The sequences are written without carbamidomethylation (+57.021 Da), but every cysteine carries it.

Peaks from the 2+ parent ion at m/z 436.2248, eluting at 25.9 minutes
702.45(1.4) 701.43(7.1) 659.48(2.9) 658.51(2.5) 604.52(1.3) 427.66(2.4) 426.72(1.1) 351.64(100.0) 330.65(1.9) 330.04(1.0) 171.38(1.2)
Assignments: 351.64 is y6++ | 171.38 is b2 | 427.66 is p-H2O++
Hits: {"GLPFGCSK[Label:13C(6)]": "65%", "something unlisted": "35%"}

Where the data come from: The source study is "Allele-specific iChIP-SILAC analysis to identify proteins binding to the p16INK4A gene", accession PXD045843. Sample species: Homo sapiens. Digestion protease: trypsin. Recorded with CID fragmentation (instrument: LTQ Orbitrap Velos). Fragment m/z values are accurate only to about 0.5.